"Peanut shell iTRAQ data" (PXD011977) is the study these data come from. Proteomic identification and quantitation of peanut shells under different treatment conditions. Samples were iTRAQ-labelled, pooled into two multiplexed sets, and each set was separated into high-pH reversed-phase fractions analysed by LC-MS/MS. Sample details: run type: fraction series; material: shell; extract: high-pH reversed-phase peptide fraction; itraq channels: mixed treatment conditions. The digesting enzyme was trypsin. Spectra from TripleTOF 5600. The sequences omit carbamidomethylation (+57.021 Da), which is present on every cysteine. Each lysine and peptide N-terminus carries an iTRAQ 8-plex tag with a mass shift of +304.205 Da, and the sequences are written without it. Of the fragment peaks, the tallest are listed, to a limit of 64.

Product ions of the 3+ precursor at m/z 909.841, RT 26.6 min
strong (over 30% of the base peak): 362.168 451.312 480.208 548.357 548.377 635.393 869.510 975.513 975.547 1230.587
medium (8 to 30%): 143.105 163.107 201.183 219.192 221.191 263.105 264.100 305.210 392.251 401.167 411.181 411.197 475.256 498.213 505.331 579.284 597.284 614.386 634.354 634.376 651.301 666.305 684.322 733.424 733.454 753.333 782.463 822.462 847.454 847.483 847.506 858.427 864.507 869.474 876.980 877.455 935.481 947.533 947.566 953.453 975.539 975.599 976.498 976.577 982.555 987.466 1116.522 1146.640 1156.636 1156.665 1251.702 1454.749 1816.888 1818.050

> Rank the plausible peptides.
SIEVNQPPTDSVSSLSFSPK, probability 99%

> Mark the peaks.
y2 (548.377); y5 (869.510); y1 (451.312); y3 (635.393); b5 (847.483); y4 (782.463); b3 (634.376); b4 (733.454); b2 (505.331); b1 (392.251); y14++ (876.980); b11-H2O (1454.749); internal PTDS (401.167); y8 (1156.665); b6 (975.539)

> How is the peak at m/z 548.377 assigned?
The peak at m/z 548.377 comes from y2, that is, the last 2 residues (PK), charge 1+.

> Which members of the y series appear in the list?
y1, y2, y3, y4, y5, y8 and y14.

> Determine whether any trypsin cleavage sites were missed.
None were missed.